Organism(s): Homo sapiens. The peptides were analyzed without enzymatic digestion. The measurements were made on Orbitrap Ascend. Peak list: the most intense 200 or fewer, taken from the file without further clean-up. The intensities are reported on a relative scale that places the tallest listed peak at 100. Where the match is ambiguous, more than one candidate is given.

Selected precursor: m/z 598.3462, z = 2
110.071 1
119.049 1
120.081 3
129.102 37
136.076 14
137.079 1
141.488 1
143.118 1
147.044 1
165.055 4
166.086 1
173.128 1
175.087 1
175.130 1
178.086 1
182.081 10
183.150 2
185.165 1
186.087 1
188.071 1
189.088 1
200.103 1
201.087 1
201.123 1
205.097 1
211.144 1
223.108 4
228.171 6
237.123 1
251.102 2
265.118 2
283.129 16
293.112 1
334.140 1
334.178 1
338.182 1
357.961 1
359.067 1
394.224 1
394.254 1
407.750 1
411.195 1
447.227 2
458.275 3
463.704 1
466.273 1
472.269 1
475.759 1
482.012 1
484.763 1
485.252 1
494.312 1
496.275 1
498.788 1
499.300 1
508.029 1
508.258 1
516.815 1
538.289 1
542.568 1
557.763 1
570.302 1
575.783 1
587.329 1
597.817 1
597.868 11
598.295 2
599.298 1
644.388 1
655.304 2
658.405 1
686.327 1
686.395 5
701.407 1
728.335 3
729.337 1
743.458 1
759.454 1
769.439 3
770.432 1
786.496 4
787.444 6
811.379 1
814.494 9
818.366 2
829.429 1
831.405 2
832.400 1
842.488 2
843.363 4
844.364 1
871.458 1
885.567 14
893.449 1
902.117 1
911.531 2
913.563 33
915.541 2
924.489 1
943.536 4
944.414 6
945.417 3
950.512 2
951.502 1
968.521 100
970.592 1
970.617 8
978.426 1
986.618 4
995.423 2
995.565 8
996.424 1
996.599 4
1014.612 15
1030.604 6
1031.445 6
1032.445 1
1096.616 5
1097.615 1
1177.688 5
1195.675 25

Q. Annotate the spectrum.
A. y(1) +Y = 182.081, y(2) +T = 283.129, y(8) = 968.521, y(8)²⁺ = 484.763, y(9) +K = 1096.616, b(2) +VK = 228.171, b(5) +PRY = 644.388, b(6) +G = 701.407, b(7) +L = 814.494, b(7)²⁺ = 407.750, b(8) +V = 913.563, b(9) +T = 1014.612, y(2)-H2O = 265.118, y(8)-H2O = 950.512, y(8)-NH3 = 951.502, y(8)-H2O²⁺ = 475.759, b(2)-NH3 = 211.144, b(9)-H2O = 996.599, b(9)-NH3²⁺ = 499.300, a(7) = 786.496, a(8) = 885.567, a(9) = 986.618, internal VT-CO = 173.128, internal VT = 201.123, internal YGL = 334.178, internal PRYGL = 587.329, internal PRYGLV = 686.395, immonium Y = 136.076, immonium Y+i = 137.079, y(9)+i = 1097.615

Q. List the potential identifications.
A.
1. VKPRYGLVTY (confidence 99%)